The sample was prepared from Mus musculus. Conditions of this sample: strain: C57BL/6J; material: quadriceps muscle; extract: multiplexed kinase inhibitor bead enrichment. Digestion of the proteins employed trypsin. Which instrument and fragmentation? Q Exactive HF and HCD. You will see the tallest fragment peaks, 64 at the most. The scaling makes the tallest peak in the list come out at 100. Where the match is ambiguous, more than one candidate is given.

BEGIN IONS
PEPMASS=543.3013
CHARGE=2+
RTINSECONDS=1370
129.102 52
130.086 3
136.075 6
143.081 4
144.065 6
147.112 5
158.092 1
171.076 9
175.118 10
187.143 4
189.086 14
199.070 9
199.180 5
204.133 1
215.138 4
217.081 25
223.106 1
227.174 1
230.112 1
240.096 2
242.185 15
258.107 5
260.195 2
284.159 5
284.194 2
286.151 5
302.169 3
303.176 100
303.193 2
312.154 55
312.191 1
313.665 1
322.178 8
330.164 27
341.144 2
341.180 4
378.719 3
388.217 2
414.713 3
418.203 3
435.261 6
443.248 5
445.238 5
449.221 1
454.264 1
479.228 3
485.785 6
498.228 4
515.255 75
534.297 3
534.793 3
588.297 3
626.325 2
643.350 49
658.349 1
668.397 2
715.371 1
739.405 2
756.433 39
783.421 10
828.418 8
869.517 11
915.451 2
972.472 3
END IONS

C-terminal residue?
Arginine, written R.

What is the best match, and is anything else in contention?
DTLLKPDQR (confident, 99%)

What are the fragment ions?
158.092 y1-NH3; 175.118 y1; 187.143 int. TL-CO; 189.086 a2; 199.070 b2-H2O; 199.180 int. LL-CO; 215.138 int. TL; 217.081 b2; 227.174 int. LL; 242.185 int. LK; 286.151 y2-NH3; 302.169 a3; 303.176 y2; 312.154 b3-H2O; 313.665 y5-NH3²⁺; 322.178 y5²⁺; 330.164 b3; 341.144 int. PDQ; 341.180 int. KPD; 378.719 y6²⁺; 418.203 y3; 435.261 y7²⁺; 443.248 b4; 454.264 int. LKPD; 485.785 y8²⁺; 498.228 y4-NH3; 515.255 y4; 534.297 p-H2O²⁺; 534.793 p-H2O²⁺+i; 626.325 y5-NH3; 643.350 y5; 668.397 b6; 739.405 y6-NH3; 756.433 y6; 783.421 b7; 869.517 y7

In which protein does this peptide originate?
Titin (Ttn, A2ASS6), residues 15517 to 15525.

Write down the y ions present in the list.
y1, y2, y3, y4, y5, y6, y7 and y8.